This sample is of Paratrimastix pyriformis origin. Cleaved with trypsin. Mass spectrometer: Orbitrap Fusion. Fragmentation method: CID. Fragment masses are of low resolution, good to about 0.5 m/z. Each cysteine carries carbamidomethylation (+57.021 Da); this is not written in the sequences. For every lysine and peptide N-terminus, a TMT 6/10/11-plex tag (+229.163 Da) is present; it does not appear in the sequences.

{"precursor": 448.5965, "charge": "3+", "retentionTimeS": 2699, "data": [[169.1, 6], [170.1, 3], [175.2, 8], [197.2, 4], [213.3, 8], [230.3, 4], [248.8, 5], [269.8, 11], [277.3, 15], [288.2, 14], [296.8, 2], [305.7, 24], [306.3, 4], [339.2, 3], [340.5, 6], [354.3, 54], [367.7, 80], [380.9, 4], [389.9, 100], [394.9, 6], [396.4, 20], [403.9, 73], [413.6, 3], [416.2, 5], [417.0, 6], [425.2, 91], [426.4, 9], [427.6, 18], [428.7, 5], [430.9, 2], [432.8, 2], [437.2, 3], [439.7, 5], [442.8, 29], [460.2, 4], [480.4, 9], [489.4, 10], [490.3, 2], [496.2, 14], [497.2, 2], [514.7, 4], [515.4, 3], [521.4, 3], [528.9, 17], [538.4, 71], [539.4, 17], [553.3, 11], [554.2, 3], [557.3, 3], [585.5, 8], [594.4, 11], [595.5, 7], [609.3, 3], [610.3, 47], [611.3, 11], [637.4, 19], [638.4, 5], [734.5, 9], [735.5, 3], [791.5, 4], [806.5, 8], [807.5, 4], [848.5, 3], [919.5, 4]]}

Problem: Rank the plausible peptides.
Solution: {"HEGGPVLHLR": "confident"}

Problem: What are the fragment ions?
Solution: y(1) = 175.2; y(2) = 288.2; y(3) = 425.2; y(4) = 538.4; y(4)(2+) = 269.8; y(5) = 637.4; y(6) = 734.5; y(6)(2+) = 367.7; y(7) = 791.5; y(7)(2+) = 396.4; y(8) = 848.5; y(9)(2+) = 489.4; b(2) = 496.2; b(3) = 553.3; b(3)(2+) = 277.3; b(4) = 610.3; b(4)(2+) = 305.7; b(5)(2+) = 354.3; b(6) = 806.5; b(6)(2+) = 403.9; b(7) = 919.5; b(7)(2+) = 460.2; b(8)(2+) = 528.9; b(9)(2+) = 585.5; y(9)-H2O(2+) = 480.4; a(1) = 339.2; y(3)(2+) or y(5)(3+) = 213.3; precursor-H2O(3+) = 442.8; y(3) M+1 = 426.4; b(2) M+1 = 497.2; y(4) M+1 = 539.4; b(3) M+1 = 554.2; b(4) M+1 = 611.3; y(5) M+1 = 638.4; y(6) M+1 = 735.5; b(6) M+1 = 807.5